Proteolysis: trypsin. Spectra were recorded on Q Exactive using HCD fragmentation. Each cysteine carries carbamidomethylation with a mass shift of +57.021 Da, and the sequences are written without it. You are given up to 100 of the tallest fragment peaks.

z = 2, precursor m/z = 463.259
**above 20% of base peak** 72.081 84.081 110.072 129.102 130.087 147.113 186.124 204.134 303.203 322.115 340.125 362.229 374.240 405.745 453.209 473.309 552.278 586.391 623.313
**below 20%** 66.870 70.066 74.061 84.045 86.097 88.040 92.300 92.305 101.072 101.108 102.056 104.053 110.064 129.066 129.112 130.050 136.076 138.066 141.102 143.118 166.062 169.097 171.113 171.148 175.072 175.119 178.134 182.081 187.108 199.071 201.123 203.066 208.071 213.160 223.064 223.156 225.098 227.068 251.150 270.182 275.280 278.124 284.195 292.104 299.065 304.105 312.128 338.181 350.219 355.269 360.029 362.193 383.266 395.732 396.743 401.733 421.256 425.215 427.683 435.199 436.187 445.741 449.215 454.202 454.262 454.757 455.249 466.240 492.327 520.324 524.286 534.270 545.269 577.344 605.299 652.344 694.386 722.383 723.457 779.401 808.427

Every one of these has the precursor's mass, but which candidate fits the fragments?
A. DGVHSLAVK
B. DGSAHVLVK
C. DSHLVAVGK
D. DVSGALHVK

Candidate C.

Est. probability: 0.99
Peak labels:
72.081,immonium V
84.081,immonium K-NH3
86.097,immonium L/I
88.040,a1+
101.108,immonium K
110.072,immonium H
129.102,y1-H2O+
130.087,y1-NH3+
143.118,int VA-CO
147.113,y1+
171.113,int VA
175.072,a2+
186.124,y2-H2O+
187.108,y2-NH3+
203.066,b2+
204.134,y2+
213.160,int LV
223.156,int HL-CO
225.098,int SH
251.150,int HL
270.182,int VAV
284.195,int LVA
303.203,y3+
312.128,a3+
322.115,b3-H2O+
338.181,int SHL
340.125,b3+
350.219,int HLV
362.229,y7++
374.240,y4+
383.266,int LVAV
396.743,y8-H2O++
405.745,y8++
421.256,int HLVA
425.215,a4+
435.199,b4-H2O+
453.209,b4+
473.309,y5+
524.286,a5+
534.270,b5-H2O+
552.278,b5+
586.391,y6+
605.299,b6-H2O+
623.313,b6+
694.386,a7+
722.383,b7+
723.457,y7+
779.401,b8+